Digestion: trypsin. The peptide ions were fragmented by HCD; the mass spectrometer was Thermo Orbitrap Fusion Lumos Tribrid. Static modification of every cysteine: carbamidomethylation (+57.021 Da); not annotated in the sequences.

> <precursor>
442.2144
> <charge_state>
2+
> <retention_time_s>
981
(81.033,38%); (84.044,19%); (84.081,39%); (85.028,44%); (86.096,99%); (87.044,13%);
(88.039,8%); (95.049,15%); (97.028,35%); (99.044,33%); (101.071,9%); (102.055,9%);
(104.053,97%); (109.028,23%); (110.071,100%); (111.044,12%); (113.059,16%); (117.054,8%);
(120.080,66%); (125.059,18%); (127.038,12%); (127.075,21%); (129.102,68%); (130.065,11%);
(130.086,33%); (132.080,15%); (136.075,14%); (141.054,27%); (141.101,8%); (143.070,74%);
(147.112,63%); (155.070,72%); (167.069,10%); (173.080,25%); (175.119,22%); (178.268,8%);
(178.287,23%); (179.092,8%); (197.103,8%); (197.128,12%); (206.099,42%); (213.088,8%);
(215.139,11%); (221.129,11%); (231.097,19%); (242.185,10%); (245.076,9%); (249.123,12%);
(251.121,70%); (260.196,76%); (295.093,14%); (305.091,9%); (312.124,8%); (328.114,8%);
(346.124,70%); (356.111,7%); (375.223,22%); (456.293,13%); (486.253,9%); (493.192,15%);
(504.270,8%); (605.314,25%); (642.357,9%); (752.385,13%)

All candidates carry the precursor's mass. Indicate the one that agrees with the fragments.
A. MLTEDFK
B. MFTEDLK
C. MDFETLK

B (MFTEDLK). Per candidate, the matched b and y ions number 2 for A, 6 for B and 3 for C.

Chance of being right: 99%
Matched peaks: 84.044 [E-H2O immonium], 84.081 [K-NH3 immonium], 86.096 [L/I immonium], 88.039 [D immonium], 102.055 [E immonium], 104.053 [M immonium], 120.080 [F immonium], 129.102 [y(1)-H2O+], 130.086 [y(1)-NH3+], 147.112 [y(1)+], 242.185 [y(2)-H2O+], 251.121 [a(2)+], 260.196 [y(2)+], 328.114 [int(TED-H2O)], 346.124 [int(TED)], 375.223 [y(3)+], 486.253 [y(4)-H2O+], 493.192 [int(FTED)], 504.270 [y(4)+], 605.314 [y(5)+], 752.385 [y(6)+]